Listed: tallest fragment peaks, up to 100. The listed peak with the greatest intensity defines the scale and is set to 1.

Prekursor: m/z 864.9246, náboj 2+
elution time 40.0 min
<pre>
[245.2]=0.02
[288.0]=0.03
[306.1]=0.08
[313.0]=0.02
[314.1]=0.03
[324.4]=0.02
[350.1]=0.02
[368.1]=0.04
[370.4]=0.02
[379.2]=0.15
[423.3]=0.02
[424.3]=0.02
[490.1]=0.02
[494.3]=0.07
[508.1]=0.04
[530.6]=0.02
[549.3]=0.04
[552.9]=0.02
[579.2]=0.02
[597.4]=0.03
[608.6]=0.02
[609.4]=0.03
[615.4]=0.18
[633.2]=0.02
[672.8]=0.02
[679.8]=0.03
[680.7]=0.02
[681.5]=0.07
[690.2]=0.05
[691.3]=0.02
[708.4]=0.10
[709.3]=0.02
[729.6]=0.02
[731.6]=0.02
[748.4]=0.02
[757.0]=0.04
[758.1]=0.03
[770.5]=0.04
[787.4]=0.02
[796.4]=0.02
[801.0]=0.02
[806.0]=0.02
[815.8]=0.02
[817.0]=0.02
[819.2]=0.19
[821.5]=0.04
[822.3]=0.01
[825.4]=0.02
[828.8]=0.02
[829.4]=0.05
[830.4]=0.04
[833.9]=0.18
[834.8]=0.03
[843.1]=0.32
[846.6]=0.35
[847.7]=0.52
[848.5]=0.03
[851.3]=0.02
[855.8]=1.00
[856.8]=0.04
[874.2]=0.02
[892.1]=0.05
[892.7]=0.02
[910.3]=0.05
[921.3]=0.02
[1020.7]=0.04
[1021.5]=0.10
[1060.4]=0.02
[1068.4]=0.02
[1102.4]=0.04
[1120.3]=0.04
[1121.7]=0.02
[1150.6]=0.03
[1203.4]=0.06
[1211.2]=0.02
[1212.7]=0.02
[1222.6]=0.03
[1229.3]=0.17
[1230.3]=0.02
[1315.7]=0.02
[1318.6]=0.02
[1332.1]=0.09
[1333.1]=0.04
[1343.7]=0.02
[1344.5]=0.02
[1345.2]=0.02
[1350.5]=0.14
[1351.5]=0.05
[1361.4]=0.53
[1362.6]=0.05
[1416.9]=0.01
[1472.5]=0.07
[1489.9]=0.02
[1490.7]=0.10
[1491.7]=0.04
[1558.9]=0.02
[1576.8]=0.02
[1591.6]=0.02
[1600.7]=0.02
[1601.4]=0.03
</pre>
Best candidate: HTEPNETTPLTEPEK(+6.02)
Match probability: 99%
PTMs: a heavy SILAC label on K15; Theoretical neutral mass: 1727.8309 Da; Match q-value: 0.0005; Species: Mus musculus; Precursor neutral mass: 1727.835 Da
Peak assignments:
ion	m/z
b3	368.1
y3	379.2
y4	508.1
y5	609.4
y12++	681.5
b6-H2O	690.2
b6	708.4
b6 isotope	709.3
y7	819.2
parent-H2O++	855.8
b8	910.3
y9	1021.5
b10-H2O	1102.4
b10	1120.3
y10	1150.6
b11-H2O	1203.4
y12-H2O	1343.7
b12	1350.5
b12 isotope	1351.5
y12	1361.4
y12 isotope	1362.6
y13-H2O	1472.5
y13	1490.7
y13 isotope	1491.7

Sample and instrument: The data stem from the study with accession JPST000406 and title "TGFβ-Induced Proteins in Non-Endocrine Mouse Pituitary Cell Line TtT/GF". Sample source (organism): Mus musculus. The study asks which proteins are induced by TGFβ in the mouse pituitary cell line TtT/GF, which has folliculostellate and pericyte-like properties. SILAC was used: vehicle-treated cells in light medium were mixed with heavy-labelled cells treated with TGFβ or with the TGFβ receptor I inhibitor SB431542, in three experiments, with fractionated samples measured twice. Conditions of this sample: strain: TtT/GF; material: cultured cells; silac mix: vehicle (light) and TGFβ (heavy); fraction: fraction 4. enzyme=trypsin. For these measurements the instrument was LTQ Orbitrap. The fragment scans are low resolution (about ±0.5 m/z).